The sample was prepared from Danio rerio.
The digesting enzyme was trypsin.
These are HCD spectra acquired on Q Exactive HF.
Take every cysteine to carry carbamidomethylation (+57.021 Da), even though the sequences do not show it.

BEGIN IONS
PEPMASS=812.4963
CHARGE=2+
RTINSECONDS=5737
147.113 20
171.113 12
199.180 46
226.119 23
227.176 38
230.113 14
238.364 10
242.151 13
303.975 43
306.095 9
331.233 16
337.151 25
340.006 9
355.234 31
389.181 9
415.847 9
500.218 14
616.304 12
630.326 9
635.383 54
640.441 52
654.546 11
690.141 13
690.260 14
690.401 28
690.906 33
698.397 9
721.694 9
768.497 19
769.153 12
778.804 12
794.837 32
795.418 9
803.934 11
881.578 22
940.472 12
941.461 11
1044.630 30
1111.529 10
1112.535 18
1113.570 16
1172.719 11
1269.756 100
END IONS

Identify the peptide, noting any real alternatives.
LLQPQYLQPLVAIK - 99%

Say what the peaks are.
m/z 1269.756: y11
m/z 635.383: y11++
m/z 640.441: y6
m/z 199.180: a2
m/z 227.176: b2
m/z 355.234: b3
m/z 226.119: int(QP)
m/z 881.578: y8
m/z 147.113: y1
m/z 768.497: y7
m/z 331.233: y3
m/z 242.151: int(LQ)
m/z 171.113: int(VA)
m/z 389.181: int(PQY)
m/z 630.326: int(PQYLQ)

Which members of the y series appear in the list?
y1, y3, y6, y7, y8 and y11.

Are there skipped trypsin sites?
The peptide contains none.

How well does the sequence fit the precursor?
From the calculated m/z, 812.4953, an error of +1.3 ppm follows.

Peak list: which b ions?
b2 and b3.